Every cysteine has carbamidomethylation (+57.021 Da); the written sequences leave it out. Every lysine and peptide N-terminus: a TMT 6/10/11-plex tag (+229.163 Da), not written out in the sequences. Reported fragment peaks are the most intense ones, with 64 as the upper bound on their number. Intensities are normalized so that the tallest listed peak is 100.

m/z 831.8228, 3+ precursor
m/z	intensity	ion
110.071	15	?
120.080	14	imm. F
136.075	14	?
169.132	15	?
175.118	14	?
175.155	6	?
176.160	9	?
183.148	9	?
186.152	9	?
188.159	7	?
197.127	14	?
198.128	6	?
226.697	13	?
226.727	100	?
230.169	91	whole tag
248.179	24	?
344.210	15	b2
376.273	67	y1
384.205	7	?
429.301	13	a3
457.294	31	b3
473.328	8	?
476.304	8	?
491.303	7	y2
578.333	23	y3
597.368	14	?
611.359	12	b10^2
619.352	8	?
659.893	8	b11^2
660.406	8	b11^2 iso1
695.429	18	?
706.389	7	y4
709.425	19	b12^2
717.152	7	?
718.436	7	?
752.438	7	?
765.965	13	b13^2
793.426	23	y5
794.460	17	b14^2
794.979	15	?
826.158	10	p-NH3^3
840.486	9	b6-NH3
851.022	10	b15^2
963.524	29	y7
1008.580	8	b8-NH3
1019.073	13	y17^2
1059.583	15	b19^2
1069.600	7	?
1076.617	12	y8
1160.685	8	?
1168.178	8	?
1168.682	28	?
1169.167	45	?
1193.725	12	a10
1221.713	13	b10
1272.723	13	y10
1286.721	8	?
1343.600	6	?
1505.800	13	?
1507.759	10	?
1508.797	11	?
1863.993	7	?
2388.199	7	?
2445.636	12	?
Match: GGIPFRPAPVPVLGLSQSDK
Match confidence: secure
Alternative assignments: none close
PTMs: only the fixed ones; Elemental formula: C109[13C]8H191N27[15N]2O30; Explained intensity: 49%; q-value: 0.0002; Measured neutral mass: 2492.447 Da; Residues the ladder does not order: G1-G2, P4-V10

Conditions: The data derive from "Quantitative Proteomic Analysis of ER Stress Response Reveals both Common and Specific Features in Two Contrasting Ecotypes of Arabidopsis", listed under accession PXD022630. In terms of species, the sample is from Arabidopsis thaliana. The sample: material: whole seedlings. Digestion was done with trypsin. The fragmentation method was HCD, and the measurements were made on Q Exactive.